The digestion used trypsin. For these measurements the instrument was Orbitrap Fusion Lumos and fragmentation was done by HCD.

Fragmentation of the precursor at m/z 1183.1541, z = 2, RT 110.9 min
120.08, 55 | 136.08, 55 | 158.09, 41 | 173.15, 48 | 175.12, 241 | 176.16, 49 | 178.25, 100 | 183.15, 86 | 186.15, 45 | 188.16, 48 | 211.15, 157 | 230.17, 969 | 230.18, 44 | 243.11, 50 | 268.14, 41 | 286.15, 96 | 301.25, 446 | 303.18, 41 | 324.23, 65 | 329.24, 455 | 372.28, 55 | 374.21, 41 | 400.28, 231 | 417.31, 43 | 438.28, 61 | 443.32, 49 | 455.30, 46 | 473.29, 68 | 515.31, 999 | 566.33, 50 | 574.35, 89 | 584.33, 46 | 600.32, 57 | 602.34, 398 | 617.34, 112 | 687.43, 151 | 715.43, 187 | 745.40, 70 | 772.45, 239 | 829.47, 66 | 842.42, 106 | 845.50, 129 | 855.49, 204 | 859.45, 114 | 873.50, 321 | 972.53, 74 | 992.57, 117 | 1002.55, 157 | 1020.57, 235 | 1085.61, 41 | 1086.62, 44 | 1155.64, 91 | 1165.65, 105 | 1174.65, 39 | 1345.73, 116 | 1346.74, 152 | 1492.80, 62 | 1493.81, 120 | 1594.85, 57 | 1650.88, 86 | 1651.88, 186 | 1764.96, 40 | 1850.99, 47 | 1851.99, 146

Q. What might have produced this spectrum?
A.
1. (+229.16)-VADSLGTFYPLINQGSGLQR: 99%

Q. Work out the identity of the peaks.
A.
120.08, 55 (immonium F) | 136.08, 55 (immonium Y) | 158.09, 41 (y1-NH3) | 173.15, 48 (unknown) | 175.12, 241 (y1) | 176.16, 49 (unknown) | 178.25, 100 (unknown) | 183.15, 86 (int PL-CO) | 186.15, 45 (unknown) | 188.16, 48 (unknown) | 211.15, 157 (int PL) | 230.17, 969 (cleaved tag) | 230.18, 44 (unknown) | 243.11, 50 (int NQ) | 268.14, 41 (unknown) | 286.15, 96 (y2-NH3) | 301.25, 446 (a1) | 303.18, 41 (y2) | 324.23, 65 (int PLI) | 329.24, 455 (b1) | 372.28, 55 (a2) | 374.21, 41 (int YPL) | 400.28, 231 (b2) | 417.31, 43 (unknown) | 438.28, 61 (int PLIN) | 443.32, 49 (unknown) | 455.30, 46 (unknown) | 473.29, 68 (y4) | 515.31, 999 (b3) | 566.33, 50 (int PLINQ) | 574.35, 89 (a4) | 584.33, 46 (b4-H2O) | 600.32, 57 (y6-NH3) | 602.34, 398 (b4) | 617.34, 112 (y6) | 687.43, 151 (a5) | 715.43, 187 (b5) | 745.40, 70 (y7) | 772.45, 239 (b6) | 829.47, 66 (unknown) | 842.42, 106 (y8-NH3) | 845.50, 129 (a7) | 855.49, 204 (b7-H2O) | 859.45, 114 (y8) | 873.50, 321 (b7) | 972.53, 74 (y9) | 992.57, 117 (a8) | 1002.55, 157 (b8-H2O) | 1020.57, 235 (b8) | 1085.61, 41 (y10) | 1086.62, 44 (y10 isotope) | 1155.64, 91 (unknown) | 1165.65, 105 (y11-NH3) | 1174.65, 39 (parent-NH3++) | 1345.73, 116 (y12) | 1346.74, 152 (y12 isotope) | 1492.80, 62 (y13) | 1493.81, 120 (unknown) | 1594.85, 57 (unknown) | 1650.88, 86 (y15) | 1651.88, 186 (unknown) | 1764.96, 40 (unknown) | 1850.99, 47 (y17) | 1851.99, 146 (unknown)

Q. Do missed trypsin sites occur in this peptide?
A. Count: 0.